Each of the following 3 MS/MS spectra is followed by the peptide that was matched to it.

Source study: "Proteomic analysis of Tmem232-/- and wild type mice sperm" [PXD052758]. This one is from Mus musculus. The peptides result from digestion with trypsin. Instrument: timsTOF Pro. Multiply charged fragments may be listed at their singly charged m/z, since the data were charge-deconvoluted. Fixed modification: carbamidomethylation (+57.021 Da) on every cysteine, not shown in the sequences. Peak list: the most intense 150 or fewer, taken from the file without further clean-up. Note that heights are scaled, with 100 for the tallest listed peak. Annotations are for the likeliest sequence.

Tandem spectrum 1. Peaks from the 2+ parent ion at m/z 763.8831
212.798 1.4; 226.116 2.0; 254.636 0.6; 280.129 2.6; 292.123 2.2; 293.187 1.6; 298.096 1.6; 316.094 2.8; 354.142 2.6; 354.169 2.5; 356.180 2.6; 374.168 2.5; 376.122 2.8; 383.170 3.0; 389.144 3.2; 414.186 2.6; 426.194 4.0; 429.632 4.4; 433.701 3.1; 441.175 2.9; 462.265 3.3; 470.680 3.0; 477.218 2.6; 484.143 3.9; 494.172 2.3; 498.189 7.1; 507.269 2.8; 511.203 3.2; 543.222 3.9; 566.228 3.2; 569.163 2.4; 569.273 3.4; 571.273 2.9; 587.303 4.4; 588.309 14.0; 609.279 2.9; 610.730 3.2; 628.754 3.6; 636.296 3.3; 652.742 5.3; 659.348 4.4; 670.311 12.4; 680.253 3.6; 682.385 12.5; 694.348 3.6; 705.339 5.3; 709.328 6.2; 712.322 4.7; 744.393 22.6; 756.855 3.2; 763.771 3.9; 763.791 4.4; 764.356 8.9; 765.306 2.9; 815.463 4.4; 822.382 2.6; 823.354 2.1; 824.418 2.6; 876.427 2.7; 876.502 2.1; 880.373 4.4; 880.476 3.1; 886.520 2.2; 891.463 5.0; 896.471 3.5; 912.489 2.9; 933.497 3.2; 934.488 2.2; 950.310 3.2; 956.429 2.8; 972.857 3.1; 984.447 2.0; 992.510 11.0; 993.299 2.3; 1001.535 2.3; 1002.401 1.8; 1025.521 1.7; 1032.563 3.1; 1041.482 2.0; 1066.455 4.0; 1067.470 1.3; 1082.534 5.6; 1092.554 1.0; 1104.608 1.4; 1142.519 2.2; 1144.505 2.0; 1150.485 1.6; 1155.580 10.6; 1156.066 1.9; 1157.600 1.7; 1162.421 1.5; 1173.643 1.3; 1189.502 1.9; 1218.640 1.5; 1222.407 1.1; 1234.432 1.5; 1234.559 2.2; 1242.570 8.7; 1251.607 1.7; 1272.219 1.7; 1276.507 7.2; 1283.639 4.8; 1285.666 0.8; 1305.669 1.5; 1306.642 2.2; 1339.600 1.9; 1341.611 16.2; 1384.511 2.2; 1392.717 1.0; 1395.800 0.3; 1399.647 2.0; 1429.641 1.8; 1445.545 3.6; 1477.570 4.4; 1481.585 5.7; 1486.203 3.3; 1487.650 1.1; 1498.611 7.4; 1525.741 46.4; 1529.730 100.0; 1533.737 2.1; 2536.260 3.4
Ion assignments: 588.31 (y6+), 744.39 (y8+ +GV), 891.46 (y9+ +F), 992.51 (y10+ +T), 1155.58 (y11+ +Y), 1283.64 (y12+ +Q), 636.30 (b5+), 571.27 (y6-NH3+), 226.12 (b2-H2O+), 354.17 (b3-H2O+), 822.38 (b7-H2O+), 823.35 (b7-NH3+)
Top candidate: DKQYTFGVGGAEVR (probable)
PTMs: none
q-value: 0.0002
From protein: C-reactive protein (Crp, P14847)
Protein positions: 89-102
Taxon: Mus musculus
Measured neutral mass: 1525.752 Da

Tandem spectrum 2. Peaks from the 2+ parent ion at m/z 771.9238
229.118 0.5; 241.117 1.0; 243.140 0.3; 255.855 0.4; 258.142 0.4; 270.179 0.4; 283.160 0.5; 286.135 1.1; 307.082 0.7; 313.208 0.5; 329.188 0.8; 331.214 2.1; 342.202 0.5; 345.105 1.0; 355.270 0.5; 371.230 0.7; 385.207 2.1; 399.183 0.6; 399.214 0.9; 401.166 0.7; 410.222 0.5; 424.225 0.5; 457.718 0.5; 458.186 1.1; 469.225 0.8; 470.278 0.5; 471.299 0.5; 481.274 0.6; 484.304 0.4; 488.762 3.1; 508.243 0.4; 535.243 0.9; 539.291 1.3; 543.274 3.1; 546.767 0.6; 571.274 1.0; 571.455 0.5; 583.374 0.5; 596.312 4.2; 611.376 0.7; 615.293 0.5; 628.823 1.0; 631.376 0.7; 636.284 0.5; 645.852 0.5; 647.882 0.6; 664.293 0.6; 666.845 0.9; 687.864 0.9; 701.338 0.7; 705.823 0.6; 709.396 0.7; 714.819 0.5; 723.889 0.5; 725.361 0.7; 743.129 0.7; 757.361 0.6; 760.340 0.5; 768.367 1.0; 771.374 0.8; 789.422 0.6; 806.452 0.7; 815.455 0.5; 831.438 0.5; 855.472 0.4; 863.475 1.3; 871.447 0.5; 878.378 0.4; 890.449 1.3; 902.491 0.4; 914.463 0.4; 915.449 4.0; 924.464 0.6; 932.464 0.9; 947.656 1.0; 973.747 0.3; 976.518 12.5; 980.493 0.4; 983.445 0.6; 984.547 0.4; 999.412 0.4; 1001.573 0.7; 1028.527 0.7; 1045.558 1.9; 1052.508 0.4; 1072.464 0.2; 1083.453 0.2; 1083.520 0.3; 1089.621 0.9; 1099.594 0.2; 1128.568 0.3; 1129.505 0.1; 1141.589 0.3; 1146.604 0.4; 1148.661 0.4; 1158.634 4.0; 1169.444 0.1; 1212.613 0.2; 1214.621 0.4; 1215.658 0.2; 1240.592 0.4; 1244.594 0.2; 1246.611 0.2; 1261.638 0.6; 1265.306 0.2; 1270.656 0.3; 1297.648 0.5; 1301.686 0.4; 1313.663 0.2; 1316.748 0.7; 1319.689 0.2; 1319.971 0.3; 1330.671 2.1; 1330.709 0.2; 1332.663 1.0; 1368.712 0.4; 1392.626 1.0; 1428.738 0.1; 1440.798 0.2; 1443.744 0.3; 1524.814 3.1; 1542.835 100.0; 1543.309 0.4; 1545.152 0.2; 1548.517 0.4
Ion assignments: 331.21 (y2+ +RR), 932.46 (y7+), 1045.56 (y8+ +I), 1158.63 (y9+ +L), 1330.67 (y11+ +GD), 1443.74 (y12+ +L), 270.18 (b3+ +VLG), 385.21 (b4+ +D), 611.38 (b6+ +LI), 1212.61 (b11+), 1368.71 (b12+ +R), 313.21 (y2-H2O+), 768.37 (y6-NH3+), 914.46 (y7-H2O+), 915.45 (y7-NH3+), 1028.53 (y8-NH3+), 1141.59 (y9-NH3+), 628.82 (y10-NH3++), 1313.66 (y11-NH3+), 855.47 (b8-NH3+), 1542.84 (prec+)
Top candidate: VLGDLIFNQPDRR (probable)
PTMs: none
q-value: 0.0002
From protein: Dephospho-CoA kinase domain-containing protein (Dcakd, Q8BHC4)
Protein positions: 68-80
Taxon: Mus musculus
Measured neutral mass: 1541.833 Da

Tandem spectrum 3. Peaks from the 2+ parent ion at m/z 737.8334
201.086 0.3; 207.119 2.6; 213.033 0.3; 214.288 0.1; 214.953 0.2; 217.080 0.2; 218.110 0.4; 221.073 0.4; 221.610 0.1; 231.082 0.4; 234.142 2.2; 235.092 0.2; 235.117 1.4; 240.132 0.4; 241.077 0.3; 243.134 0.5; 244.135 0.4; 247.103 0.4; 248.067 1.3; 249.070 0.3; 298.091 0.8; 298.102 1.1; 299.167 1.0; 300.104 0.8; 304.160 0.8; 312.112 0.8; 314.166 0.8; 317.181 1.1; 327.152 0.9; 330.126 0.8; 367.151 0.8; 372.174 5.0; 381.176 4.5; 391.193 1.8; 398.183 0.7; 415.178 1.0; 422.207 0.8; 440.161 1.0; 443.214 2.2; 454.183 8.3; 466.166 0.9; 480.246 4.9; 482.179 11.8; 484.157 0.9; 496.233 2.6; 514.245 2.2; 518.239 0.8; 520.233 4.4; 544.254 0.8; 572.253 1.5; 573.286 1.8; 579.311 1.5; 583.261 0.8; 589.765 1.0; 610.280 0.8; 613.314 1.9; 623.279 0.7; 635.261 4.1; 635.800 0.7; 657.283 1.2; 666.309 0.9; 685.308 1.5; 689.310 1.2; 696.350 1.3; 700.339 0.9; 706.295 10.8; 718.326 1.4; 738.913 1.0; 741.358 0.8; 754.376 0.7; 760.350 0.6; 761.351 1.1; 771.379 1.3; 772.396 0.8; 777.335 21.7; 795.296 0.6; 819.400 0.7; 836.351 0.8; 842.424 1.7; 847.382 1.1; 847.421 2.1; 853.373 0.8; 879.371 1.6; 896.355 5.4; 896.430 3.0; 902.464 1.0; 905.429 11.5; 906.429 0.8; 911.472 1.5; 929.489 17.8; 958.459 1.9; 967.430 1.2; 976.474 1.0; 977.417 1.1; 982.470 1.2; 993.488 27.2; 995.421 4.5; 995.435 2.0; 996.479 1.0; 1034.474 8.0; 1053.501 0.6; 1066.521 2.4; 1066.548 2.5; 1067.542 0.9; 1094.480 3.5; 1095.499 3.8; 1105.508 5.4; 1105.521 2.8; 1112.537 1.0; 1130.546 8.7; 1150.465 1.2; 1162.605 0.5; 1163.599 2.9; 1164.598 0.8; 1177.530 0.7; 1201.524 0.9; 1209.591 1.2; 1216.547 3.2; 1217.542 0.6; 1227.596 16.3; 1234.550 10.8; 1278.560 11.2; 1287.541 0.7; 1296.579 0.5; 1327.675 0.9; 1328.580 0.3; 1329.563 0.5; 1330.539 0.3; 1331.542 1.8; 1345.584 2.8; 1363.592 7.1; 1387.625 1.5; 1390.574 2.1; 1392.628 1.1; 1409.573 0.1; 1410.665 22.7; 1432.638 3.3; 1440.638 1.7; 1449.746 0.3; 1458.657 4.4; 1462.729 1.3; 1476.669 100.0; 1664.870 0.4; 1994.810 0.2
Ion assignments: 234.14 (y2+ +SK), 381.18 (y3+ +M[Oxidation]), 480.25 (y4+ +V), 579.31 (y5+ +V), 896.43 (y8+ +SET), 993.49 (y9+ +P), 1130.55 (y10+ +H), 1227.60 (y11+ +P), 1387.63 (y12+ +C), 248.07 (b2+ +SC), 482.18 (b4+ +PH), 795.30 (b7+ +PSE), 896.36 (b8+ +T), 995.42 (b9+ +V), 1094.48 (b10+ +V), 317.18 (y3-CH4SO+), 929.49 (y9-CH4SO+), 976.47 (y9-NH3+), 1066.55 (y10-CH4SO+), 1112.54 (y10-H2O+), 1163.60 (y11-CH4SO+), 1209.59 (y11-H2O+), 685.31 (y12-H2O++), 977.42 (b9-H2O+), 1177.53 (b11-CH4SO+), 454.18 (a4+), 967.43 (a9+), 415.18 (int. PSET), 514.25 (int. PSETV), 613.31 (int. PSETVV), 249.07 (b2+ isotope), 1067.54 (y10-CH4SO+ isotope), 1164.60 (y11-CH4SO+ isotope)
Top candidate: SCPHPSETVVM[Oxidation]SK (confident)
PTMs: oxidation on M11
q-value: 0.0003
From protein: Epididymal secretory glutathione peroxidase (Gpx5, P21765)
Protein positions: 155-167
Taxon: Mus musculus
Measured neutral mass: 1473.652 Da